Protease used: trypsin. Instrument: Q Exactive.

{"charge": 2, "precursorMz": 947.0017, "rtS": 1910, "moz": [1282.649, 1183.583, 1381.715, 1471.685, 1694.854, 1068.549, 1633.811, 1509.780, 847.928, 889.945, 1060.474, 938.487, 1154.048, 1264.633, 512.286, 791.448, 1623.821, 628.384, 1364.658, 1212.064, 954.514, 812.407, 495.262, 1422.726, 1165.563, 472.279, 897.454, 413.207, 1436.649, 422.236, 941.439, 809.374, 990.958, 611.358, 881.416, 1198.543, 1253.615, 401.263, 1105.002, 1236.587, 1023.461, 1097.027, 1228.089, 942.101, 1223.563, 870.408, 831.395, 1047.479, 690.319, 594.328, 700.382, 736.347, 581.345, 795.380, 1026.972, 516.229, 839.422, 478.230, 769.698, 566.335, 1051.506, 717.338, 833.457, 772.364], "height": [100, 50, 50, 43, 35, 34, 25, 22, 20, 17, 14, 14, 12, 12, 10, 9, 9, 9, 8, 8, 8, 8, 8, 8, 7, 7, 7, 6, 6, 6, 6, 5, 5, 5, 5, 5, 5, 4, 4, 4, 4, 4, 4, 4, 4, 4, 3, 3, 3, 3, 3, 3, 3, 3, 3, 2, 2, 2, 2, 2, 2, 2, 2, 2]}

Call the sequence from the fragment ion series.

The precursor's neutral mass is 1891.989 Da, given m/z 947.0017 and charge 2+.

y ladder as read from the C-terminus, with water plus a proton (19.018) as the base:
y? 472.279: +453.261 = an unread stretch
y? 628.384: +156.105 = R
y? 791.448: +163.064 = Y
y? 954.514: +163.066 = Y
y? 1068.549: +114.035 = N
y? 1183.583: +115.034 = D
y? 1282.649: +99.066 = V
y? 1381.715: +99.066 = V
y? 1509.780: +128.065 = Q
y? 1623.821: +114.041 = N
y? 1694.854: +71.033 = A
How far from the last y ion to MH+? 198.14 = a mass that would fit V + V

b series, read from the N-terminus, beginning at a proton (1.007):
b? 512.286: +511.279 = an unread stretch
b? 611.358: +99.072 = V
b? 1633.811: +1022.453 = an unread stretch
The last b ion falls 241.17 short of MH+ minus water, which corresponds to maybe K + L/I; order not shown

Joining the ladders at b 1633.811 and y 472.279: 212.09 = maybe D + P; order not shown

That gives [198.14 Da]ANQVVDNYYR[212.09 Da][241.17 Da]; these steps do not settle the rest.

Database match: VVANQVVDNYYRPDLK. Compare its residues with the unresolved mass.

198.14 Da is VV, whose residues add up to 198.137.
212.09 Da is PD, whose residues add up to 212.080.
241.17 Da is LK, whose residues add up to 241.179.
Peptide mass: 1891.979 Da (calculated).

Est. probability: 0.99
Annotation:
1282.649 y10
1183.583 y9
1381.715 y11
1694.854 y14
1068.549 y8
1633.811 b14
1509.780 y12
847.928 y14²⁺
938.487 parent-NH3²⁺
1264.633 y10-H2O
512.286 b5
791.448 y6
1623.821 y13
628.384 y5
954.514 y7
812.407 y13²⁺
495.262 b5-NH3
1165.563 y9-H2O
472.279 y4
897.454 y15²⁺
611.358 b6
594.328 b6-NH3
839.422 y14-NH3²⁺
1051.506 y8-NH3